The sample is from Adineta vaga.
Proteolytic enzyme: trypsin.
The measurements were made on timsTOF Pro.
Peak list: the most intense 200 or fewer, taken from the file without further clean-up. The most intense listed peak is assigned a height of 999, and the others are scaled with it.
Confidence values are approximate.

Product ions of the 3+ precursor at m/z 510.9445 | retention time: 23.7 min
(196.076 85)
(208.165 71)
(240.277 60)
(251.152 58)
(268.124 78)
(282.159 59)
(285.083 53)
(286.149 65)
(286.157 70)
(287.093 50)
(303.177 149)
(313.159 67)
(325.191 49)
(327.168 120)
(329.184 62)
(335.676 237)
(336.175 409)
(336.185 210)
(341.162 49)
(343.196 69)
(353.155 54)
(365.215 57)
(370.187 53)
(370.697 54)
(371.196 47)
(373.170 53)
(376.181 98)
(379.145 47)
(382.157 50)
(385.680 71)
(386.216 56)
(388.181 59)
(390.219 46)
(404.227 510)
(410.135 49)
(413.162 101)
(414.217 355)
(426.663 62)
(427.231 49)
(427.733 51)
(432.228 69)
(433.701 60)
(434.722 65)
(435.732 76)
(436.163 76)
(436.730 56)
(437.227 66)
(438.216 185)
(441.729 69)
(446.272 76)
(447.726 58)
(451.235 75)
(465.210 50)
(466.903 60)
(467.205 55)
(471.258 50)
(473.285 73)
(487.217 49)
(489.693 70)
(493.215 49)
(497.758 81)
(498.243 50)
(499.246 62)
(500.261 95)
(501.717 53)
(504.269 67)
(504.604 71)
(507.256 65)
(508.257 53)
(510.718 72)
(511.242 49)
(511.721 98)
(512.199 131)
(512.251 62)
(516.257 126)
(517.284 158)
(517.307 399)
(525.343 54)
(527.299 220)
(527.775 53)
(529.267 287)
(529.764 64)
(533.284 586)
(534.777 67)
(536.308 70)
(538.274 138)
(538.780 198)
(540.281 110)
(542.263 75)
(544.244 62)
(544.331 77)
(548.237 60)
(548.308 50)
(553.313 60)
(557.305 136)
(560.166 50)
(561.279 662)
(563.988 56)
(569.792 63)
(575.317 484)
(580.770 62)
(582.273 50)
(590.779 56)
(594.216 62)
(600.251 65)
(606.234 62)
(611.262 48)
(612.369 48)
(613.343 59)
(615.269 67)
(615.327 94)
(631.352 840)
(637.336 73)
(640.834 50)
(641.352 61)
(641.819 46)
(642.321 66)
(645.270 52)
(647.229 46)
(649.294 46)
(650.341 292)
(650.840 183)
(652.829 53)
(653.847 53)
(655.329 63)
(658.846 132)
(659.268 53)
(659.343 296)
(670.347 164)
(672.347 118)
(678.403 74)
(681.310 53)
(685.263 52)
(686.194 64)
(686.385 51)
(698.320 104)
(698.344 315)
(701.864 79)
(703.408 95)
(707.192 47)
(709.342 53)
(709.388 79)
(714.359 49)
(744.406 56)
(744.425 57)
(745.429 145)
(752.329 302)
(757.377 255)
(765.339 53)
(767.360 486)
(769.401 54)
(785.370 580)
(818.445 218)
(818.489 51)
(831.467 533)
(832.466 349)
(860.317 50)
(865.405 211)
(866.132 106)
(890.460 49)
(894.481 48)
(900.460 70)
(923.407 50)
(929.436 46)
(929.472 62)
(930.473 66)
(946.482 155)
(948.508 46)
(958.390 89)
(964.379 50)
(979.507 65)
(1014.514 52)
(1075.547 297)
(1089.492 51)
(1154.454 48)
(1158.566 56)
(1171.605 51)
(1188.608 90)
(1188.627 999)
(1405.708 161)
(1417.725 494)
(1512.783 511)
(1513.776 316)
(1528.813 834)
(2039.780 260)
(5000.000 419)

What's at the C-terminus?
R = arginine.

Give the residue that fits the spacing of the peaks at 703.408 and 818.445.
The residue mass of aspartate (D) is 115.027, which matches the gap of 115.037.

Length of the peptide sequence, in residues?
Number of residues: 13.

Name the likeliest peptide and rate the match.
LTQLEQDKESAIR (0.99)

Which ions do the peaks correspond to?
325.191 b3-H2O; 343.196 b3; 371.196 int. QLE; 373.170 int. DKE; 446.272 y4; 529.267 y9-H2O 2+; 529.764 y9-H2O 2+ isotope; 538.274 y9 2+; 557.305 y5-H2O; 575.317 y5; 650.341 y11-NH3 2+; 650.840 y11-NH3 2+ isotope; 658.846 y11 2+; 670.347 b12-NH3 2+; 686.385 y6-NH3; 703.408 y6; 818.445 y7; 929.472 y8-NH3; 930.473 y8-NH3 isotope; 946.482 y8; 1075.547 y9; 1171.605 y10-NH3; 1188.627 y10; 1417.725 y12

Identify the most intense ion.
The m/z 1188.627 peak is y10, meaning the last 10 residues (LEQDKESAIR), charge 1+.